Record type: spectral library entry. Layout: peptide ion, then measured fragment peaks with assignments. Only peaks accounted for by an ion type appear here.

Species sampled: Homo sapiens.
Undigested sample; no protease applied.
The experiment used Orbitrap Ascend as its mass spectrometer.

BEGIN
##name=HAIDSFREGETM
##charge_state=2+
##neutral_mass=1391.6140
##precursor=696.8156
m/z,Relative intensity,annotation
1392.622,100,precursor
1255.562,28,y11
1243.572,7,b11
1184.526,46,y10
1142.523,6,b10
1071.443,17,y9
956.415,14,y8
869.382,2,y7
722.315,1,y6
437.215,3,b4
322.187,2,b3
304.177,5,b3-H2O
251.106,1,y2
209.103,25,b2
181.109,7,a2
110.071,12,imm. H
END
Est. probability: 99%

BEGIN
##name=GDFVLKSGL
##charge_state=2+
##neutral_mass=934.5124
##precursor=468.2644
m/z,Relative intensity,annotation
763.470,7,y7
616.403,37,y6
517.335,96,y5
459.259,6,precursor-H2O++
428.289,4,int VLKS
419.193,6,b4
404.250,29,y4
391.198,6,a4
386.239,4,y4-H2O
382.240,4,y7++
320.125,16,b3
302.114,6,b3-H2O
247.145,6,int FV
242.187,21,int LK
219.150,27,int FV-CO
189.124,9,y2
132.102,22,y1
120.081,100,imm. F
END
Est. probability: 99%

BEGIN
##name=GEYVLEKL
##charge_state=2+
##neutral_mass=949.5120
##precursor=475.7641
m/z,Relative intensity,annotation
801.421,16,b7-H2O
764.451,60,y6
601.394,28,y5
502.323,59,y4
389.240,15,y3
371.228,20,y3-H2O
350.135,21,b3
260.197,48,y2
187.072,17,b2
159.077,29,a2
136.076,100,imm. Y
132.102,51,y1
END
Est. probability: 99%

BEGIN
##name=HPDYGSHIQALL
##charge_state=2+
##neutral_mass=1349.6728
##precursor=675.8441
m/z,Relative intensity,annotation
1219.585,19,b11
1213.625,13,y11
1191.596,8,a11
1116.570,6,y10
1106.502,100,b10
1088.491,52,b10-H2O
1078.503,4,a10
1035.463,72,b9
1017.454,31,b9-H2O
1007.469,9,a9
907.409,27,b8
889.399,10,b8-H2O
879.419,6,a8
794.321,41,b7
776.311,19,b7-H2O
766.334,8,a7
657.266,7,b6
639.251,5,b6-H2O
607.317,2,y11++
426.271,3,y4-H2O
350.148,2,b3
332.135,5,b3-H2O
313.187,7,int IQA
245.187,3,y2
242.151,3,int IQ
235.119,20,b2
200.103,3,int QA
136.076,7,imm. Y
132.102,2,y1
110.071,22,imm. H
END
Est. probability: 99%

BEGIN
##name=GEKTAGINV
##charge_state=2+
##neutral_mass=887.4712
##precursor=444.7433
m/z,Relative intensity,annotation
771.399,40,b8
754.377,14,b8-NH3
702.418,40,y7
657.357,100,b7
639.342,23,b7-H2O
629.362,42,a7
544.272,86,b6
526.262,17,b6-H2O
487.252,15,b5
469.242,10,b5-H2O
416.215,13,b4
297.156,11,b3-H2O
232.129,46,y2
215.103,37,y2-NH3
187.072,11,b2
159.077,22,a2
118.086,18,y1
END
Est. probability: 99%

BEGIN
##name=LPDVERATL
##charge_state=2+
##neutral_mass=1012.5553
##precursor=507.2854
m/z,Relative intensity,annotation
900.480,100,y8
803.427,34,y7
688.400,14,y6
589.331,6,y5
460.289,1,y4
326.173,1,b3
312.154,1,int PDV
233.150,2,y2
229.119,3,int VE
213.087,5,int PD
211.145,2,b2
201.124,1,int VE-CO
185.092,2,int PD-CO
183.149,3,a2
173.092,2,int AT
132.102,3,y1
END
Est. probability: 99%